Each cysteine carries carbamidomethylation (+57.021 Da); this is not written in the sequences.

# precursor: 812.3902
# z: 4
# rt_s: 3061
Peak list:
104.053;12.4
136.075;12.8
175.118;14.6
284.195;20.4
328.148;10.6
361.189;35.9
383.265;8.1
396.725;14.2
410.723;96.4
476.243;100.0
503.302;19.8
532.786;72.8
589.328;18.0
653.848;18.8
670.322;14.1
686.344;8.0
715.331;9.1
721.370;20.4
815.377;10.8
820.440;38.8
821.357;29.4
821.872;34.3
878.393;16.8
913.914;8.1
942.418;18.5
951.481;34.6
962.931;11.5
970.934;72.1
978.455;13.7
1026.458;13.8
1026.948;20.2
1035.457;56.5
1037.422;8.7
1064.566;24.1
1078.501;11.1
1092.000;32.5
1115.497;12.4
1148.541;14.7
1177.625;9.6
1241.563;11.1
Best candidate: NRHEIAVMLLEGGANPDAKDHYEATAMHR
Estimated confidence: confident
Competing matches: none in contention
Formula: C137H216N44O44S2
Theoretical neutral mass: 3245.5458 Da
Bond coverage: 15 of 28
Protein match: 26S proteasome non-ATPase regulatory subunit 10 (PSMD10, O75832)
Location: 117-145
Taxon: Homo sapiens
Fragment matches:
175.118  y1
686.344  y6
815.377  y7
978.455  y8
1115.497  y9
715.331  y12²⁺
878.393  y15²⁺
913.914  y16²⁺
942.418  y17²⁺
970.934  y18²⁺
1035.457  y19²⁺
1092.000  y20²⁺
1148.541  y21²⁺
721.370  b6
361.189  b6²⁺
820.440  b7
410.723  b7²⁺
951.481  b8
476.243  b8²⁺
1064.566  b9
532.786  b9²⁺
589.328  b10²⁺
653.848  b11²⁺
1026.458  y19-H2O²⁺
1026.948  y19-NH3²⁺
284.195  int IAV
104.053  Imm-M
136.075  Imm-Y

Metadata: The sample derives from Homo sapiens. Experimental condition: extract: whole proteome; method: triplex SILAC (light/medium/heavy), basic reversed-phase fractionation, Q Exactive; silac mix: light lenalidomide 1 uM, medium lenalidomide 10 uM, heavy DMSO; fraction: 07. Proteolytic enzyme: trypsin. These are HCD spectra.